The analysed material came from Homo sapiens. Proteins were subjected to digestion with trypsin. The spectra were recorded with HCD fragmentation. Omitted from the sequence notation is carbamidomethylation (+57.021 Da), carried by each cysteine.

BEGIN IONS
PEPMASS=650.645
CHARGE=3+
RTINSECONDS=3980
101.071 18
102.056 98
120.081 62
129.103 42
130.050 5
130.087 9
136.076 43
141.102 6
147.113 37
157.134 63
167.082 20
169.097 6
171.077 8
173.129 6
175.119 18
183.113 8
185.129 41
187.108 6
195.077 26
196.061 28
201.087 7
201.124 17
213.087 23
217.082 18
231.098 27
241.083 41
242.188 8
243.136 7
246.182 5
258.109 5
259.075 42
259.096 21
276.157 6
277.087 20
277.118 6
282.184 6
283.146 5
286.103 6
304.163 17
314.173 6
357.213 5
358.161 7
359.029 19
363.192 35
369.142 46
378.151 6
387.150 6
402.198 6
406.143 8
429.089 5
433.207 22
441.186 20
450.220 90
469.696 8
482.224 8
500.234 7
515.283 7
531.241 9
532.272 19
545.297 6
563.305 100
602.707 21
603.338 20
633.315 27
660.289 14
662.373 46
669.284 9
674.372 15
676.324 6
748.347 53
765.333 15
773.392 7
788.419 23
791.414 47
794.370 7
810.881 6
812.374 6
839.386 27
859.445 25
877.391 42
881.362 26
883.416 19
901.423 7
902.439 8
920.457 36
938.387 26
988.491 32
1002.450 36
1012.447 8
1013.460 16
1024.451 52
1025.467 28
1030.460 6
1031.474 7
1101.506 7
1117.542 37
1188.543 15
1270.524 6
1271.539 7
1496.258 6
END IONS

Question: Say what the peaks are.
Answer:
147.113 y1 +K
276.157 y2 +E
363.192 y3 +S
450.220 y4 +S
563.305 y5 +L
662.373 y6 +V
791.414 y7 +E
920.457 y8 +E
259.096 b2 +EE
387.150 b3 +Q
500.234 b4 +L
901.423 b8
1030.460 b9 +E
794.370 b14(2+)
129.103 y1-H2O
130.087 y1-NH3
545.297 y5-H2O
773.392 y7-H2O
902.439 y8-H2O
1031.474 y9-H2O
241.083 b2-H2O
369.142 b3-H2O
482.224 b4-H2O
812.374 b7-H2O
883.416 b8-H2O
1012.447 b9-H2O
1013.460 b9-NH3
1270.524 b11-H2O
1271.539 b11-NH3
102.056 a1
231.098 a2
357.213 internal-LKN[Deamidated]
358.161 internal-EEV
402.198 internal-KN[Deamidated]SA
101.071 imm(Q)

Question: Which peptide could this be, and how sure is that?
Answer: EEQLKN[Deamidated]SAEEEVLSSEK - 0.99

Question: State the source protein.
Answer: PHD finger protein 14 (PHF14, O94880), residues 78 to 94.

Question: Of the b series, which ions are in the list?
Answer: b2, b3, b4, b8, b9 and b14.

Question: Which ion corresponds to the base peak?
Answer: m/z 563.305 is identified as y5, representing the last 5 residues (LSSEK), charge 1+.